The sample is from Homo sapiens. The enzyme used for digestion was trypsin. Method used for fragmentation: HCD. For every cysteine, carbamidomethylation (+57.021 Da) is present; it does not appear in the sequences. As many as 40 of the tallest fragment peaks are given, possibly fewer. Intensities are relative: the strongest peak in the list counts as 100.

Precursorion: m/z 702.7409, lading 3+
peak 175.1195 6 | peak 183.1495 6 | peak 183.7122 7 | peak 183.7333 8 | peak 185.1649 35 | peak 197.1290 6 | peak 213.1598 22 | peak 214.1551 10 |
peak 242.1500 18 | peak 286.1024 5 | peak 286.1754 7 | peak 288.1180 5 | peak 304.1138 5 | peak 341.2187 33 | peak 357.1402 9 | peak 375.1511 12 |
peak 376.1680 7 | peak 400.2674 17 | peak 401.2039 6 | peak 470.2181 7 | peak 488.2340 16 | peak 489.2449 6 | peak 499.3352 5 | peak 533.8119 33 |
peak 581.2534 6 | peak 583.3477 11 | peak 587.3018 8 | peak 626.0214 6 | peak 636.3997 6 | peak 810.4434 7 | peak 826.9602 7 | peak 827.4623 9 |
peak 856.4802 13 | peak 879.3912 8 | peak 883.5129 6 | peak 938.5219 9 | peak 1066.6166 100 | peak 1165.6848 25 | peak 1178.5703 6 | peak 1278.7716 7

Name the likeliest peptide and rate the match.
VLQLSDTAIVPIGYHVPRK (secure, 99%)

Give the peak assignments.
185.1649 [a2] | 197.1290 [internal VP] | 213.1598 [b2] | 214.1551 [internal LQ-28] | 242.1500 [internal LQ] | 286.1024 [internal SDT-18] | 286.1754 [internal TAI] | 288.1180 [internal DTA] | 304.1138 [internal SDT] | 341.2187 [b3] | 375.1511 [internal SDTA] | 400.2674 [y3] | 401.2039 [internal DTAI] | 499.3352 [y4] | 533.8119 [y9^2+] | 583.3477 [y10^2+] | 636.3997 [y5] | 810.4434 [b8-18] | 826.9602 [y15^2+] | 827.4623 [y15^2+ iso1] | 856.4802 [y7] | 938.5219 [y17-18^2+] | 1066.6166 [y9] | 1165.6848 [y10] | 1278.7716 [y11]

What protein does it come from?
Coronin-7 (CORO7, P57737), residues 330 to 348.

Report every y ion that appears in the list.
y3, y4, y5, y7, y9, y10, y11 and y15.